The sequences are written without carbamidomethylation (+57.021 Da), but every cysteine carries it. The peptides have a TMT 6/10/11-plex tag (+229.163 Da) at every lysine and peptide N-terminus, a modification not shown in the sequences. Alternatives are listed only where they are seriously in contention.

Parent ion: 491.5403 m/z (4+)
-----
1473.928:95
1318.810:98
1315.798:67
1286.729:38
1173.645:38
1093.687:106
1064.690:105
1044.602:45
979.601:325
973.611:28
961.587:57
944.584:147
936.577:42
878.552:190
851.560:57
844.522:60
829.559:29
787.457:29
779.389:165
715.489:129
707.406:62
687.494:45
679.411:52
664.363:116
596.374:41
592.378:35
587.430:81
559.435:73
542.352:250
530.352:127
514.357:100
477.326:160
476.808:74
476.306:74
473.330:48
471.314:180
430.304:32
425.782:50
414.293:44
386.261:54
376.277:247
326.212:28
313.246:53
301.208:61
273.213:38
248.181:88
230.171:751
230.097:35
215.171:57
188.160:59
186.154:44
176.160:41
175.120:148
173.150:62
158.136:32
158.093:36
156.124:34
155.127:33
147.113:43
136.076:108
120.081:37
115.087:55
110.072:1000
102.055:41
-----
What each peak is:
376.277 y1+ +K
477.326 y2+ +T
587.430 b1+ +K
715.489 b2+ +Q
878.552 b3+ +Y
979.601 b4+ +T
596.374 y3-H2O+
961.587 b4-H2O+
559.435 a1+
687.494 a2+
110.072 imm(H)
136.076 imm(Y)
230.171 cleaved tag
Suggested sequence: KQYTIPCHTK, 99%
Mass error: -0.4 ppm
Explained intensity: 48%
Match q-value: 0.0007
Source protein: Chromodomain-helicase-DNA-binding protein 1 (CHD1, O14646)
Residues: 1236-1245
Observed mass: 1962.132 Da

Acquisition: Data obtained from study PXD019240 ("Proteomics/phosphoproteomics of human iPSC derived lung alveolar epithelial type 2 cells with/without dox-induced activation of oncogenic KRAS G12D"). Sampled organism(s): Homo sapiens. Experimental condition: strain: iPSC line with NKX2-1 GFP and SFTPC tdTomato reporters; material: iPSC-derived alveolar epithelial type 2 cells; genotype: doxycycline-inducible KRAS G12D in AAVS1; extract: whole proteome; tmt mix: doxycycline vs vehicle. Proteolysis: trypsin. Analysis was carried out on Q Exactive HF-X. Charge deconvolution was applied to those fragments whose charge was readable.